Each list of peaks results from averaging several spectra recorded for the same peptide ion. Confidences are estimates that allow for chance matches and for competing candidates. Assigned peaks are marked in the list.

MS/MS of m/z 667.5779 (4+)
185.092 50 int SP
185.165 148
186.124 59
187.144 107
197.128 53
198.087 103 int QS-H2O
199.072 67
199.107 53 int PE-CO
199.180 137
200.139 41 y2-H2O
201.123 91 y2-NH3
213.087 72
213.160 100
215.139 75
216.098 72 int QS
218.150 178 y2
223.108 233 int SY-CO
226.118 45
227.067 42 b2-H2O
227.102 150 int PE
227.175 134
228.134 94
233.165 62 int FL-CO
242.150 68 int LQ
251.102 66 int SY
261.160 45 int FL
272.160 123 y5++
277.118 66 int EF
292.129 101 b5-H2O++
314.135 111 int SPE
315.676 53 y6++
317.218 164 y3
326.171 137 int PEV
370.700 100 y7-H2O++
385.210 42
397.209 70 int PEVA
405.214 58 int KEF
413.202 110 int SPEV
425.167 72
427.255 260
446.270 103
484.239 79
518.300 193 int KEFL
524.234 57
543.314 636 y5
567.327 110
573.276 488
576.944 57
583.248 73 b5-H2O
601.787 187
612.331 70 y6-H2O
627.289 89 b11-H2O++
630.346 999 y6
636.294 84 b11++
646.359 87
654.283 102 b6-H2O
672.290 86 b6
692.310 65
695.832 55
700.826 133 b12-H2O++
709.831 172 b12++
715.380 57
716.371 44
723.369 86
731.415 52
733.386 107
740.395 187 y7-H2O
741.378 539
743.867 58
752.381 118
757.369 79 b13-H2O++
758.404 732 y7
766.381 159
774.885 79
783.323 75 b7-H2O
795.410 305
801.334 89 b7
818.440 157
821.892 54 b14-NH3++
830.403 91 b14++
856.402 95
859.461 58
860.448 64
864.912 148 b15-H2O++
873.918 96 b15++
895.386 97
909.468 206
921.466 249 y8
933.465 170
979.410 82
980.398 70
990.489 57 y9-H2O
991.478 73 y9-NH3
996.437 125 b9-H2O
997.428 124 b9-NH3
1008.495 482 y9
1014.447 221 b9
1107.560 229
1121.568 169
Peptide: EDNKNAENVKEFLQSYQSPEVAK [99%]
Modified residues: none
Theoretical neutral mass: 2666.2824 Da
Matched intensity: 58%
Bonds covered: 12 of 22
From protein: Lipoprotein 28 (nlpA, P04846)
Position in protein: 236-258

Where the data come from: The sample comes from Escherichia coli. Fragmentation: HCD.